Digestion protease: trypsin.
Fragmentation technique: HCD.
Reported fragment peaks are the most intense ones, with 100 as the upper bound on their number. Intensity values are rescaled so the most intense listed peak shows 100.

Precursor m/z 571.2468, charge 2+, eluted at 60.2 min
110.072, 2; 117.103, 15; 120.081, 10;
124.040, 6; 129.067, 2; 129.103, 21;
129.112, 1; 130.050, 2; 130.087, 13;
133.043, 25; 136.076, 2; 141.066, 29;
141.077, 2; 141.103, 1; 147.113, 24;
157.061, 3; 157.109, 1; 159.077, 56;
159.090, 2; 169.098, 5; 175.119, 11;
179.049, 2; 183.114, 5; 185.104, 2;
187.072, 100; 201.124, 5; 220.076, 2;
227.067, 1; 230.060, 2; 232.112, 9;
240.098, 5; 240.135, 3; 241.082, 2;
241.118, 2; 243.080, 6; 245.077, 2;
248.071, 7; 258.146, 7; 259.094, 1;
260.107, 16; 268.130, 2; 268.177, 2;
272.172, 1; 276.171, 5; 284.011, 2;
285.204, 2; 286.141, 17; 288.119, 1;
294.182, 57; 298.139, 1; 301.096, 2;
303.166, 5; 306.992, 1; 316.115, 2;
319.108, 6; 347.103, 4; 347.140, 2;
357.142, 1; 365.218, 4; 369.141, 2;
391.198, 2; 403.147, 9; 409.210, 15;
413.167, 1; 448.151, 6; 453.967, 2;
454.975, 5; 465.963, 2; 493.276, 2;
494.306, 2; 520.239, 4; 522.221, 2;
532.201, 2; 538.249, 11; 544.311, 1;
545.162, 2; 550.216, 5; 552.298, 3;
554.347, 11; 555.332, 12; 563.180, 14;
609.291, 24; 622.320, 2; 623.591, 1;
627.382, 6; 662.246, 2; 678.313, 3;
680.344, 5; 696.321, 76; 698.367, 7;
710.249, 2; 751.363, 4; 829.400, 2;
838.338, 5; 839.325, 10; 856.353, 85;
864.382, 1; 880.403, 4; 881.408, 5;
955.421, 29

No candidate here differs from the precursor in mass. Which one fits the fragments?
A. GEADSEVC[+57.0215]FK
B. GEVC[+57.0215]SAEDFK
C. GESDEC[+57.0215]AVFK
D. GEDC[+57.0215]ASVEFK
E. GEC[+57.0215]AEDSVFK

The answer is B. Matching b and y ions: 4 for A, 10 for B, 4 for C, 4 for D and 5 for E.

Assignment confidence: 99%
Peak assignments: 120.081 [imm F], 129.103 [y1-H2O], 130.087 [y1-NH3], 133.043 [imm C(cam)], 147.113 [y1], 159.077 [a2], 187.072 [b2], 220.076 [C[+57.0215]S-CO internal], 227.067 [ED-H2O internal], 230.060 [C[+57.0215]S-H2O internal], 232.112 [VC[+57.0215]-CO internal], 245.077 [ED internal], 248.071 [C[+57.0215]S internal], 258.146 [a3], 260.107 [VC[+57.0215] internal], 268.130 [b3-H2O], 276.171 [y2-H2O], 286.141 [b3], 288.119 [SAE internal], 294.182 [y2], 301.096 [C[+57.0215]SA-H2O internal], 316.115 [AED internal], 319.108 [C[+57.0215]SA internal], 347.140 [VC[+57.0215]S internal], 391.198 [y3-H2O], 403.147 [SAED internal], 409.210 [y3], 448.151 [C[+57.0215]SAE internal], 520.239 [y4-H2O], 538.249 [y4], 609.291 [y5], 678.313 [y6-H2O], 696.321 [y6], 838.338 [y7-H2O], 839.325 [y7-NH3], 856.353 [y7], 955.421 [y8]
Likely also present: KRPAEDMEEEQAFK (3+, m/z 569.94): 285.204 [b2], 365.218 [y3], 493.276 [y4], 622.320 [y5], 751.363 [y6], 880.403 [y7]